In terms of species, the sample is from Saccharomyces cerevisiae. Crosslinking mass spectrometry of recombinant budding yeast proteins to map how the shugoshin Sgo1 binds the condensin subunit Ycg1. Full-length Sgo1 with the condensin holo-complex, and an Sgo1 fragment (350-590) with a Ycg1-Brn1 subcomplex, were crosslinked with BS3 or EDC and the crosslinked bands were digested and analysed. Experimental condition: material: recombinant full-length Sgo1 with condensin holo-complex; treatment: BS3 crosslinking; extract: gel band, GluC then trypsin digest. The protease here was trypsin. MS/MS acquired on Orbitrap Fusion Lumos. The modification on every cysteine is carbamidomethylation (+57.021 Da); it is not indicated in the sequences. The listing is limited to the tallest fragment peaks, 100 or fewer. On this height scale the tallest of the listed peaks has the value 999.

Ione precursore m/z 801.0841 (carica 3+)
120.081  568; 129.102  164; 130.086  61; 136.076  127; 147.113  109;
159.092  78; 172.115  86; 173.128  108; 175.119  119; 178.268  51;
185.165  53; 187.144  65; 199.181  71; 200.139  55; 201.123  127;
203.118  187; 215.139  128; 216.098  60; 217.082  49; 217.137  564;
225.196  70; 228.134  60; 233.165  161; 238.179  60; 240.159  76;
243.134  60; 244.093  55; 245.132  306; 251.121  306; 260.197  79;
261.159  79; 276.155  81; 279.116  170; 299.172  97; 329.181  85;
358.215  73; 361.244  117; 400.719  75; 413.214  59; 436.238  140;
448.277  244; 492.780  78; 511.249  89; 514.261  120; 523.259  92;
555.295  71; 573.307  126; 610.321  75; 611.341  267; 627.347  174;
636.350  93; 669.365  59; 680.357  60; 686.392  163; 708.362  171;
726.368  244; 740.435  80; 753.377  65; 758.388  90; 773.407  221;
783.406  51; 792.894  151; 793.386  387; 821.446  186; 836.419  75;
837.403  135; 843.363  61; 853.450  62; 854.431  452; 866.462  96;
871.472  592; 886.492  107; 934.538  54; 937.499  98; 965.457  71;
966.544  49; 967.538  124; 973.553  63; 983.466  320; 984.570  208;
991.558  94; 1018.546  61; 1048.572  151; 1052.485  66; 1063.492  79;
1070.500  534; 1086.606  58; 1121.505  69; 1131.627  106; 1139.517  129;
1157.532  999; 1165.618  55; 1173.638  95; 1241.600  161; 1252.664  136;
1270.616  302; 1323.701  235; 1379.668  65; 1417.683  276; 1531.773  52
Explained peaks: 1157.532 y10 | 871.472 b8 | 120.081 imm. F | 217.137 a2 | 1070.500 y9 | 854.431 y7 | 983.466 y8 | 245.132 b2 | 1270.616 y11 | 1417.683 y12 | 611.341 y5 | 726.368 y6 | 448.277 y4 | 708.362 y6-H2O | 129.102 y1-H2O | 686.392 b6 | 233.165 internal IF-CO | 792.894 y14-NH3^2 | 837.403 y7-NH3 | 1139.517 y10-H2O | 215.139 internal IT | 201.123 internal LS | 136.076 imm. Y | 573.307 b5 | 361.244 y3 | 147.113 y1 | 173.128 internal LS-CO | 1131.627 b10 | 299.172 internal INA | 329.181 internal ITN | 260.197 y2 | 261.159 internal IF | 836.419 y7-H2O | 358.215 b3 | 555.295 b5-H2O | 965.457 y8-H2O | 1052.485 y9-H2O | 187.144 internal IT-CO | 130.086 y1-NH3 | 216.098 internal TN | 228.134 internal NI | 413.214 internal NINA | 669.365 b6-NH3 | 244.093 internal QD | 200.139 internal NI-CO | 783.406 b7-NH3 | 217.082 internal SE | 966.544 b9-H2O
First choice: MIITNINAIFLSSEQDYSTLK
Posterior probability: 0.99
Close rivals: none close
Modified residues: none | Chemical formula: C107H173N25O35S | Share of listed intensity explained: 61% | Bonds covered: 17 of 20 | From protein: Condensin complex subunit 3 (YCG1, Q06680) | Location: 850-870 | Neutral mass: 2400.230 Da | Order not shown by the fragments: M1-I2, T4-N5, N7-A8